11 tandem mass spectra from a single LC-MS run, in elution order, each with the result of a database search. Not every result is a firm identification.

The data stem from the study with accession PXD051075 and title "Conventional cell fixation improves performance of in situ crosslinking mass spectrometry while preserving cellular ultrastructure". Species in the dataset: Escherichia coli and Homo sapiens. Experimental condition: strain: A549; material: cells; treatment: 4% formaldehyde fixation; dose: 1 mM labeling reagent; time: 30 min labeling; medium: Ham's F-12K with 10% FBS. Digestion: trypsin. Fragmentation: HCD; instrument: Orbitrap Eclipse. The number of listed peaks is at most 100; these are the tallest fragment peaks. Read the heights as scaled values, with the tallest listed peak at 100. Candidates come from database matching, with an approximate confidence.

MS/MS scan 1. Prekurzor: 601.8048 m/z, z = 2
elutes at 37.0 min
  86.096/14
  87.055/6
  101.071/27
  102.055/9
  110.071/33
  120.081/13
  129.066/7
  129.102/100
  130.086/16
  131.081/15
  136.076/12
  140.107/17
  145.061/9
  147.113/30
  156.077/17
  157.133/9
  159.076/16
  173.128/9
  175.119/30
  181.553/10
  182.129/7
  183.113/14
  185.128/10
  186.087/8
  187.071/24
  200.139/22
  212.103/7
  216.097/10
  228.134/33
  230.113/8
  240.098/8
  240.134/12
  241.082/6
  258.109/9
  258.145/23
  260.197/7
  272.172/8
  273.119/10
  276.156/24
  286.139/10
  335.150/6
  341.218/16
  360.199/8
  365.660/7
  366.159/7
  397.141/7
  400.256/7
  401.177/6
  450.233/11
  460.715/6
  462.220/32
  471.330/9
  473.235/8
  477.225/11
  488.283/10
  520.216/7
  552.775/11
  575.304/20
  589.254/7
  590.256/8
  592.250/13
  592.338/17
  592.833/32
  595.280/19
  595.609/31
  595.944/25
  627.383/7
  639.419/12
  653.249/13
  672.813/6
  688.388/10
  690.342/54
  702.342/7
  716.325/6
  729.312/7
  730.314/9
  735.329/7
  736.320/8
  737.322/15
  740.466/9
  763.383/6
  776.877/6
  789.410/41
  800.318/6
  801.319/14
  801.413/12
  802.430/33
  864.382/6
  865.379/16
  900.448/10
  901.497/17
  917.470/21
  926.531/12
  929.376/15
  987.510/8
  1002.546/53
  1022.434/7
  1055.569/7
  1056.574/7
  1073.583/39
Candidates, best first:
1. GEVQVSDK[+56.0262]ER - 0.90
Elemental formula: C49H83N15O20; Intensity explained: 18%; Protein match: Ribosome maturation protein SBDS (SBDS, Q9Y3A5); Organism: Homo sapiens
Ion assignments: y1 = 175.119, y3 = 488.283, y5 = 690.342, y6 = 789.410, y7 = 917.470, b2 = 187.071, b3 = 286.139, y7-17 = 900.448, a2 = 159.076, a3 = 258.145, immonium Q = 101.071, immonium E = 102.055

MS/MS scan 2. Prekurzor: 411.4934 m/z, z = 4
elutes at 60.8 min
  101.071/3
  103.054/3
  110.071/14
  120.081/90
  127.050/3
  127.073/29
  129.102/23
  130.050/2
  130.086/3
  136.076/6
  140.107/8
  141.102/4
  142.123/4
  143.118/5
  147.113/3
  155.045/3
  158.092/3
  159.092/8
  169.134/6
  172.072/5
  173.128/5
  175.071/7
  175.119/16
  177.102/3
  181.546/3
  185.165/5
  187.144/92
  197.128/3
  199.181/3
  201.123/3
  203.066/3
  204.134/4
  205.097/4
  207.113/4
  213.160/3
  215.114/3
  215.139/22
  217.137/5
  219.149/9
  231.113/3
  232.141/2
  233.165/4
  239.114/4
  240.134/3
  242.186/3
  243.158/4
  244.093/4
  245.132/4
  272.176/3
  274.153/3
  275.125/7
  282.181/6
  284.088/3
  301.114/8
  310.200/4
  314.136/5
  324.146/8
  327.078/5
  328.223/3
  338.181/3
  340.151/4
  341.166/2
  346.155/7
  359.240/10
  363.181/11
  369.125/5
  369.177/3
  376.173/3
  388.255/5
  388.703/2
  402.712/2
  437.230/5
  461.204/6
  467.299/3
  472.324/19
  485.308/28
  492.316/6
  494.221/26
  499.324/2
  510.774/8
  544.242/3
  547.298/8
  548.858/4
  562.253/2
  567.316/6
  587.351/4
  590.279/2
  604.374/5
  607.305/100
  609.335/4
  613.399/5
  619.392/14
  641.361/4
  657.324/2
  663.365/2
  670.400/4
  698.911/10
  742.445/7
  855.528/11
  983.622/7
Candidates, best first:
1. VFGNEIKLEKPK[+56.0262]GK - 0.90
Elemental formula: C76H127N19O21; Intensity explained: 28%; Protein match: Nucleolin (NCL, P19338); Organism: Homo sapiens
Ion assignments: y1 = 147.113, y2 = 204.134, y3 = 388.255, y4 = 485.308, y4(2+) = 243.158, y5 = 613.399, y6 = 742.445, y7 = 855.528, y8 = 983.622, y8(2+) = 492.316, y9(2+) = 548.858, y11(2+) = 670.400, y12(2+) = 698.911, y1-18 = 129.102, y1-17 = 130.086, y4-18 = 467.299, y10-18(2+) = 604.374, a2 = 219.149, internal GNE = 301.114, internal KLEK = 499.324, immonium F = 120.081

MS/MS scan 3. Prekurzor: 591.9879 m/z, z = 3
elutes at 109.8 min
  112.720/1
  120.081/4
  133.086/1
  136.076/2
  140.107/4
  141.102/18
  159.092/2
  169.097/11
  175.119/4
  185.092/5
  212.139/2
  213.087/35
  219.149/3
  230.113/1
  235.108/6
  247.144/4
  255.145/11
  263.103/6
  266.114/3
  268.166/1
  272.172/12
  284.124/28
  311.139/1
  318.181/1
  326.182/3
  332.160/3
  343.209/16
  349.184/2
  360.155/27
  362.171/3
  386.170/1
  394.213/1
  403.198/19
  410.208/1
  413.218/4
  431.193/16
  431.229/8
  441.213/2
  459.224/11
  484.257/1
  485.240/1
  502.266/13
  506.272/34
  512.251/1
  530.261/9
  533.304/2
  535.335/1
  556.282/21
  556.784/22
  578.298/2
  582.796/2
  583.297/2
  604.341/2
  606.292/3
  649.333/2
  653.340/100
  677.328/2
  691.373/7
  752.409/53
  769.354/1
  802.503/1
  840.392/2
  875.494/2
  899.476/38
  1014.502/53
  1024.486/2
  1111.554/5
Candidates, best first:
1. WTLLQEQK[+56.0262]SAK[+56.0262]SSR - 0.40
Ion assignments: y1 = 175.119, y3 = 349.184, y4 = 533.304, y5 = 604.341, y6 = 691.373, y7 = 875.494, y3-17 = 332.160, immonium W = 159.092

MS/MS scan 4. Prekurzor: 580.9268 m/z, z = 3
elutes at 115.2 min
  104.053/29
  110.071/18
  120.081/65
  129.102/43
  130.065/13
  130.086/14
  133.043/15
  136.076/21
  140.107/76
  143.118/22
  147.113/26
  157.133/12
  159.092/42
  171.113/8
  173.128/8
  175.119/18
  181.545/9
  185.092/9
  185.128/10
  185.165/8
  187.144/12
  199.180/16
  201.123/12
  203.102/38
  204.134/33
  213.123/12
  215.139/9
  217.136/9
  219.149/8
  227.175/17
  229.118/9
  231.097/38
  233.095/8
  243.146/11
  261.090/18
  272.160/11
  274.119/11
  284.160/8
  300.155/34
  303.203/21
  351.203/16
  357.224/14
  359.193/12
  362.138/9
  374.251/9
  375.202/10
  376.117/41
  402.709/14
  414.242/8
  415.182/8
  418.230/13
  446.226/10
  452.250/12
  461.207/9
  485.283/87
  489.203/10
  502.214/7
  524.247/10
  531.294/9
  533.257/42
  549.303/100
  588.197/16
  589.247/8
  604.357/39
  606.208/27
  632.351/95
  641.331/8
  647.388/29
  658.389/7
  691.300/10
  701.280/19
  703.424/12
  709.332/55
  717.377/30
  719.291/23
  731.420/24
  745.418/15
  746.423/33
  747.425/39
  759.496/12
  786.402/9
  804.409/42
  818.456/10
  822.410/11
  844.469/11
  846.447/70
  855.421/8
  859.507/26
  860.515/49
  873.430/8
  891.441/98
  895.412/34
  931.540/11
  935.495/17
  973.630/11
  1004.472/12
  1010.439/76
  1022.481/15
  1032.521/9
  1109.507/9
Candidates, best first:
1. TEMEDLMSSK[+56.0262]DDVGK - 0.90
Elemental formula: C70H117N17O30S2; Intensity explained: 31%; Protein match: Myosin-9 (MYH9, P35579); Organism: Homo sapiens
Ion assignments: y1 = 147.113, y2 = 204.134, y3 = 303.203, y4 = 418.230, y5 = 533.257, y6 = 717.377, y6(2+) = 359.193, y7 = 804.409, y7(2+) = 402.709, y8 = 891.441, y8(2+) = 446.226, y9 = 1022.481, b2 = 231.097, b3 = 362.138, b5 = 606.208, b6 = 719.291, y1-18 = 129.102, y1-17 = 130.086, y7-18 = 786.402, y8-18 = 873.430, y9-18 = 1004.472, b5-18 = 588.197, b6-18 = 701.280, a2 = 203.102, a6 = 691.300, internal MED = 376.117, internal K[+56.0262]DD = 415.182, internal MEDL = 489.203, internal SK[+56.0262]DD = 502.214, immonium M = 104.053

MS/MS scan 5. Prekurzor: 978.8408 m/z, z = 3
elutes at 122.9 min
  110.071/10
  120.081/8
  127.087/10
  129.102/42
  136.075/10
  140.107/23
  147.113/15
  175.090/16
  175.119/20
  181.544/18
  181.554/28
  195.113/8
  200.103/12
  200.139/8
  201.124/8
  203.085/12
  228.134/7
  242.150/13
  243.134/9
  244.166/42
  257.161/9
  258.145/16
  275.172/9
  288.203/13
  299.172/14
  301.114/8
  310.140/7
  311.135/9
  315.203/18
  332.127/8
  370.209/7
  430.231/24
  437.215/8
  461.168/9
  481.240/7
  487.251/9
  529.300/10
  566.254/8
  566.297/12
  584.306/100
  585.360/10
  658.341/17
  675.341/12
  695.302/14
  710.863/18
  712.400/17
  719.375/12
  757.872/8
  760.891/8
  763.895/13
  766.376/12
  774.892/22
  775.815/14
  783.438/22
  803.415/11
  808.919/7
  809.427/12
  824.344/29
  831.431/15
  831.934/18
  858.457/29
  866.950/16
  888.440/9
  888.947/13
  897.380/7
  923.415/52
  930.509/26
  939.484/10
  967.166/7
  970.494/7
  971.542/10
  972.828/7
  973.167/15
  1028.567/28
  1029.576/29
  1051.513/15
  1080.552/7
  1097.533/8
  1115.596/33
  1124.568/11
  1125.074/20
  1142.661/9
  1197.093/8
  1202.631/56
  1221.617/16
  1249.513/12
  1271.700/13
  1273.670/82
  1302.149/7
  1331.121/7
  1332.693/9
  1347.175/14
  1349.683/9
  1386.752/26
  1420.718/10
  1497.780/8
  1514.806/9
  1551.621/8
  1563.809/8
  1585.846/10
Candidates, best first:
1. KNH[+57.0215]EEEVKGLQAQIASSGLTVEVDAPK - 0.30
2. K[+57.0215]NHEEEVKGLQAQIASSGLTVEVDAPK - 0.15
3. KNHE[+57.0215]EEVKGLQAQIASSGLTVEVDAPK - 0.10
4. KNHEE[+57.0215]EVKGLQAQIASSGLTVEVDAPK - 0.10
Ion assignments (first sequence): y1 = 147.113, y2 = 244.166, y3 = 315.203, y4 = 430.231, y5 = 529.300, y6 = 658.341, y8 = 858.457, y9 = 971.542, y10 = 1028.567, y11 = 1115.596, y12 = 1202.631, y13 = 1273.670, y14 = 1386.752, y15 = 1514.806, y16 = 1585.846, b5 = 695.302, b6 = 824.344, b7 = 923.415, b8 = 1051.513, b10 = 1221.617, b11 = 1349.683, b11(2+) = 675.341, b12 = 1420.718, b12(2+) = 710.863, b13(2+) = 774.892, b14(2+) = 831.431, b15(2+) = 866.950, y1-18 = 129.102, y7-18(2+) = 370.209, y15-17 = 1497.780, b13-17(2+) = 766.376, b20-18(2+) = 1080.552, b24-17(2+) = 1302.149, p-17(3+) = 973.167, internal QA = 200.103, internal TV = 201.124, internal LQ = 242.150, internal SGL = 258.145, internal GLQ = 299.172, immonium H = 110.071, b14(2+) 13C = 831.934, y10 13C = 1029.576

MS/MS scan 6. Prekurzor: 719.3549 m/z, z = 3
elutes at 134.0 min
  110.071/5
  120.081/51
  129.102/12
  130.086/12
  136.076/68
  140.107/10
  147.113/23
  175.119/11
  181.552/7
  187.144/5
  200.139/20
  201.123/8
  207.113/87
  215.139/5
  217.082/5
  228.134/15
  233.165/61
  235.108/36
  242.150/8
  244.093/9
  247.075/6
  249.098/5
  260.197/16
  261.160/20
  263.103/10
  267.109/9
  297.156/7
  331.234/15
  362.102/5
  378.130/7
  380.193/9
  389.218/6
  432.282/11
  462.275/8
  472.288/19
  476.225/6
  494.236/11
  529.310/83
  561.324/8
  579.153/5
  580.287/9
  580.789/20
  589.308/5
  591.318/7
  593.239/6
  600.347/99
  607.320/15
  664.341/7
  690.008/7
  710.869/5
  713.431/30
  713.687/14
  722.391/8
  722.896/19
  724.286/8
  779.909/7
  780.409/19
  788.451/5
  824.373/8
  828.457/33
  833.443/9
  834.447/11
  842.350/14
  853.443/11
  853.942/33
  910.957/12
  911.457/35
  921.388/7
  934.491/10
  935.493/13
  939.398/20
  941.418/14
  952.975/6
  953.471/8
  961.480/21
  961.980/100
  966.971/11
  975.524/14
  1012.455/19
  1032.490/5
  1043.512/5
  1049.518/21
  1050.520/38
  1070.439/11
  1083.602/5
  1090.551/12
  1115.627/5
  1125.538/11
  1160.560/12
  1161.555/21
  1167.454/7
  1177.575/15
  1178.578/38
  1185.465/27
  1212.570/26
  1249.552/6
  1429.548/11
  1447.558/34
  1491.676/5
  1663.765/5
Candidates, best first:
1. AYTN[+0.9840]FDAERDALNIETAIK - 0.75
Ion assignments: y1 = 147.113, y2 = 260.197, y3 = 331.234, y4 = 432.282, y5 = 561.324, y7 = 788.451, y13(2+) = 722.391, y14(2+) = 779.909, y15(2+) = 853.443, y16(2+) = 910.957, y17(2+) = 961.480, b2 = 235.108, y1-18 = 129.102, y1-17 = 130.086, b10-17 = 1167.454, a2 = 207.113, p-17(3+) = 713.687, internal N[+0.9840]FD = 378.130, immonium F = 120.081, immonium Y = 136.076

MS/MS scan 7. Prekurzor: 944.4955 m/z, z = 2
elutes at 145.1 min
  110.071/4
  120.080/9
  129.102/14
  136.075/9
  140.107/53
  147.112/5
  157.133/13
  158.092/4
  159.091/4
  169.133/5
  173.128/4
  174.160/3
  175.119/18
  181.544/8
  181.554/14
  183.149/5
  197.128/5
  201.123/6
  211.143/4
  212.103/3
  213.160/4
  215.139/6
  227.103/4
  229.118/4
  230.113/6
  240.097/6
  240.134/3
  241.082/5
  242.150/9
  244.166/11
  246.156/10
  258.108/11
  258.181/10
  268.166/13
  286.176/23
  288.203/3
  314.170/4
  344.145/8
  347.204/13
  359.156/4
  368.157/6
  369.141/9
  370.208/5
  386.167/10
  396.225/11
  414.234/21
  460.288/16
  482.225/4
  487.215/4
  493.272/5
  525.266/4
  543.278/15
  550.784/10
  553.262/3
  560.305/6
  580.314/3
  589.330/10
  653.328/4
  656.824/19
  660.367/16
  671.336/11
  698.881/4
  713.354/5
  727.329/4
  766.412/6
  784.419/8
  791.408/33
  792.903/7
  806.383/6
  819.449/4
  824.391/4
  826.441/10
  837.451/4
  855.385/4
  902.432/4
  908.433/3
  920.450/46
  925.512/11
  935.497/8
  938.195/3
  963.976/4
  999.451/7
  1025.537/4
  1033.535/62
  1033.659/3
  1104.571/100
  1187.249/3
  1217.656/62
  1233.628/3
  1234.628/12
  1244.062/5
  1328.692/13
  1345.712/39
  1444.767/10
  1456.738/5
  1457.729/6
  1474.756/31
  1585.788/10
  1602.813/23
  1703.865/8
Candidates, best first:
1. K[+56.0262]TQEQLALEMAELTAR - 0.90
Elemental formula: C80H138N22O28S; Intensity explained: 68%; Protein match: Moesin (MSN, P26038); Organism: Homo sapiens
Ion assignments: y1 = 175.119, y2 = 246.156, y3 = 347.204, y4 = 460.288, y5 = 589.330, y6 = 660.367, y7 = 791.408, y8 = 920.450, y9 = 1033.535, y10 = 1104.571, y11 = 1217.656, y12 = 1345.712, y13 = 1474.756, y14 = 1602.813, y15 = 1703.865, b2 = 286.176, b3 = 414.234, b4 = 543.278, b5 = 671.336, b6 = 784.419, y1-17 = 158.092, y8-18 = 902.432, y12-17 = 1328.692, y13-18 = 1456.738, y13-17 = 1457.729, y14-17 = 1585.788, y14-18(2+) = 792.903, b2-18 = 268.166, b3-18 = 396.225, b4-18 = 525.266, b5-18 = 653.328, b6-18 = 766.412, b7-18 = 837.451, a1 = 157.133, a2 = 258.181, p-18(2+) = 935.497, internal LT-18 = 197.128, internal TQ-18 = 212.103, internal LT = 215.139, internal TQ = 230.113, internal QE-18 = 240.097, internal QL = 242.150, internal QE = 258.108, internal ALE = 314.170, internal TQE = 359.156, internal QEQ-18 = 368.157, internal QEQ = 386.167, internal TQEQ = 487.215

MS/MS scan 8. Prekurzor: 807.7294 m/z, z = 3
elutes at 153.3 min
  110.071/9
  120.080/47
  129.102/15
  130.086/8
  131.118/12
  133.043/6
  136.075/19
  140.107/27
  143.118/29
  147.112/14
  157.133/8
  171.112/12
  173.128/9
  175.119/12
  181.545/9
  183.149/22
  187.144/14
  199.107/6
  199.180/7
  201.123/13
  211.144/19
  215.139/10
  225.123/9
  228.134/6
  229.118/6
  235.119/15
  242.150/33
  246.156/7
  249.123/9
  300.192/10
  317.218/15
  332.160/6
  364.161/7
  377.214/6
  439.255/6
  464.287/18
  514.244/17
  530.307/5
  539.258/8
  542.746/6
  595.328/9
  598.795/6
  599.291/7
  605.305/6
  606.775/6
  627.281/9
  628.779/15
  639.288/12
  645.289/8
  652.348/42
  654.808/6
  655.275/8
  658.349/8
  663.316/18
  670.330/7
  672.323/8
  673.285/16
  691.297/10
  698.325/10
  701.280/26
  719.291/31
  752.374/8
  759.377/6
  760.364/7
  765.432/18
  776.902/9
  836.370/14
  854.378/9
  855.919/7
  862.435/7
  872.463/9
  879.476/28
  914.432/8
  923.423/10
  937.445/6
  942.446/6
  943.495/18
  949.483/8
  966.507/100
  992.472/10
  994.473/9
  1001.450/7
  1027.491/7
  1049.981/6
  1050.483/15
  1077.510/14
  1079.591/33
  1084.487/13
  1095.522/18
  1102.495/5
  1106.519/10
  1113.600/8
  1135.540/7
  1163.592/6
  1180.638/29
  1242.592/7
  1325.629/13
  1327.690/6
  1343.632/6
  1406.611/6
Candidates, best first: none found

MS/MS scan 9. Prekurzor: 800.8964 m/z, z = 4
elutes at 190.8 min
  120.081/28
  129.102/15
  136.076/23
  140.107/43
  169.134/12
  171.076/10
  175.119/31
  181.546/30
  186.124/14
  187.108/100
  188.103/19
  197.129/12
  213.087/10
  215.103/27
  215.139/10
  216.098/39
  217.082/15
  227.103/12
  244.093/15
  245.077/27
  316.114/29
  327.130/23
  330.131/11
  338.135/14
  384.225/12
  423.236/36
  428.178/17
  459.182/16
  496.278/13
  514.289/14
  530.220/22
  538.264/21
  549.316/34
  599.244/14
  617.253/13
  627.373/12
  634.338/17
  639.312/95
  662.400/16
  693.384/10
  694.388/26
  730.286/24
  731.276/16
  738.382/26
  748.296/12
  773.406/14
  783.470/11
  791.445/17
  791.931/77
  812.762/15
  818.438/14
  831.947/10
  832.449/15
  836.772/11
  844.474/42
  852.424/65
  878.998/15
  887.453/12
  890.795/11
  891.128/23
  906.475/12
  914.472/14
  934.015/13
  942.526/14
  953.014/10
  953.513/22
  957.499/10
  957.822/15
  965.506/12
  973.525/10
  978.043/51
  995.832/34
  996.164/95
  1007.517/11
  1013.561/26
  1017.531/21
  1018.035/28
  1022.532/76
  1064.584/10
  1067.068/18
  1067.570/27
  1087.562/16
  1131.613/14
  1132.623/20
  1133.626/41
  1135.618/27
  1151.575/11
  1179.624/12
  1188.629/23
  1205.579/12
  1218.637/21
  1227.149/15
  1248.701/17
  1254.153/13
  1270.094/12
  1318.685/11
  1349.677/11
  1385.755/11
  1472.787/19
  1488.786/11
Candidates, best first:
1. NTDQASMPDNTAAQK[+56.0262]VSHLLGINVTDFTR - 0.85
Elemental formula: C135H218N40O48S; Intensity explained: 46%; Protein match: Myosin-9 (MYH9, P35579); Organism: Homo sapiens
Ion assignments: y1 = 175.119, y3 = 423.236, y4 = 538.264, y5 = 639.312, y6 = 738.382, y7 = 852.424, y8 = 965.506, y9 = 1022.532, y10 = 1135.618, y11 = 1248.701, y12 = 1385.755, y12(2+) = 693.384, y13 = 1472.787, y16(2+) = 942.526, y17(2+) = 978.043, y18(2+) = 1013.561, y22(2+) = 1227.149, y22(3+) = 818.438, y24(3+) = 891.128, y26(3+) = 957.499, y27(3+) = 995.832, b2 = 216.098, b4 = 459.182, b5 = 530.220, b6 = 617.253, b7 = 748.296, y16-17(2+) = 934.015, y22-17(2+) = 1218.637, b6-18 = 599.244, b7-18 = 730.286, b7-17 = 731.276, a2 = 188.103, internal PDN = 327.130, internal AQK[+56.0262] = 384.225, internal PDNT = 428.178, immonium F = 120.081, y27(3+) 13C = 996.164

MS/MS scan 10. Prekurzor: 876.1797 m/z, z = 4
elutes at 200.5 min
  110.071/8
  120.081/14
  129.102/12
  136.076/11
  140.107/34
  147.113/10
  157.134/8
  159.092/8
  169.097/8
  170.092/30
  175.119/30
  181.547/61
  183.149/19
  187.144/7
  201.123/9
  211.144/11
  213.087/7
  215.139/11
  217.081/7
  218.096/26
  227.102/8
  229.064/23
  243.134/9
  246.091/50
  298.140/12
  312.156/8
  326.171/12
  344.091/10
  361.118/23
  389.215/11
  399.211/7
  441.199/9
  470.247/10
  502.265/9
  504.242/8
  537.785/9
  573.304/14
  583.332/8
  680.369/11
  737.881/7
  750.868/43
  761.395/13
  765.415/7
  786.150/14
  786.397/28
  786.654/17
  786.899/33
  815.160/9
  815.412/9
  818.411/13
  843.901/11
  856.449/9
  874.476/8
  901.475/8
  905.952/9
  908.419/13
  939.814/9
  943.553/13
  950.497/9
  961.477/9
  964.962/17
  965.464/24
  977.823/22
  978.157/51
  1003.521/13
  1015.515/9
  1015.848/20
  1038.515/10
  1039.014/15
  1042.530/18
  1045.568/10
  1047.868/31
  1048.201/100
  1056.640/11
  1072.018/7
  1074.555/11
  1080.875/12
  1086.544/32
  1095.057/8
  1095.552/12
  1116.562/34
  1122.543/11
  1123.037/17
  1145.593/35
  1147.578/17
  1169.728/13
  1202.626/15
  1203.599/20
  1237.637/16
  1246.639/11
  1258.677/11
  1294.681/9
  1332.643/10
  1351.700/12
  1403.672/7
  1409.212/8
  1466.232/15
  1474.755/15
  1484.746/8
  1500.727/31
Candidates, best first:
1. NMDPLNDN[+0.9840]IATLLHQSSDKFVSELWKDVDR - 0.85
2. NMDPLNDNIATLLHQ[+0.9840]SSDKFVSELWKDVDR - 0.05
Elemental formula: C152H237N41O52S; Intensity explained: 47%; Protein match: Myosin-9 (MYH9, P35579); Organism: Homo sapiens
Ion assignments (first sequence): y1 = 175.119, y3 = 389.215, y4 = 504.242, y6 = 818.411, y9 = 1147.578, y10 = 1246.639, y15(2+) = 905.952, y17(2+) = 1038.515, y18(2+) = 1095.057, y21(2+) = 1237.637, y23(2+) = 1351.700, y23(3+) = 901.475, y24(2+) = 1409.212, y24(3+) = 939.814, y25(2+) = 1466.232, y25(3+) = 977.823, y26(3+) = 1015.515, y27(3+) = 1047.868, y27(4+) = 786.150, b2 = 246.091, b3 = 361.118, y8-18 = 1042.530, y16-17(2+) = 961.477, y18-17(2+) = 1086.544, b2-17 = 229.064, b3-17 = 344.091, a2 = 218.096, internal DPL = 326.171, immonium H = 110.071, immonium F = 120.081, immonium W = 159.092, y27(4+) 13C = 786.397, y27(4+) 13C2 = 786.654, y27(4+) 13C3 = 786.899, y25(3+) 13C = 978.157, y26(3+) 13C = 1015.848, y17(2+) 13C = 1039.014, y27(3+) 13C = 1048.201, y18(2+) 13C = 1095.552
Probably co-isolated: FREIAGSLEAALTDVLEDAPAESPYC[+57.0215]LLASHR (4+, m/z 876.19): y3 = 399.211, y4 = 470.247, y5 = 583.332, b7 = 761.395, y7 = 856.449, b8 = 874.476, b9 = 1003.521, b10 = 1074.555, y9 = 1116.562, b11 = 1145.593, y10 = 1203.599, b12 = 1258.677, y11 = 1332.643, y12 = 1403.672, b14 = 1474.755, y13 = 1500.727

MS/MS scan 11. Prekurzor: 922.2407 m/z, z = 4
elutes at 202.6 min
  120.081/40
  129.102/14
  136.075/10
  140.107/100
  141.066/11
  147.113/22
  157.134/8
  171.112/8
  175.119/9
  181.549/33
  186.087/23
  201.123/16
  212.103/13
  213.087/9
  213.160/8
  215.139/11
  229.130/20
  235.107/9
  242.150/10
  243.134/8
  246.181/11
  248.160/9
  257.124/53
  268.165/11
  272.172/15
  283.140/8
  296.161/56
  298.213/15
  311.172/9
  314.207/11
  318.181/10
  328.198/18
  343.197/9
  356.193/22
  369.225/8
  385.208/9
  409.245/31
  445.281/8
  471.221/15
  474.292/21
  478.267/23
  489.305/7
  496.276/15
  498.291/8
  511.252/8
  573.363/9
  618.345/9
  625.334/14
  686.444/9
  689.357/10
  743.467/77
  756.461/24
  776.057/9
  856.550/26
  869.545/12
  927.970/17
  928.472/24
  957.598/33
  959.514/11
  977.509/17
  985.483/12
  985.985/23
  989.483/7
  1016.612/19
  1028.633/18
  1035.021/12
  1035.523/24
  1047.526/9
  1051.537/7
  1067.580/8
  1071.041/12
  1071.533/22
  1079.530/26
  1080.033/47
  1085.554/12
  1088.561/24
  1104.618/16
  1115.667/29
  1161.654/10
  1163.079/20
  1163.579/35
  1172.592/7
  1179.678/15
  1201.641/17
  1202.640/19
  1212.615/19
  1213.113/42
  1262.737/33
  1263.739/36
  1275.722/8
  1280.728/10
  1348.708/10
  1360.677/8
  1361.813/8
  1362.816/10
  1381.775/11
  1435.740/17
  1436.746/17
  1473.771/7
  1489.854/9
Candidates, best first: not identified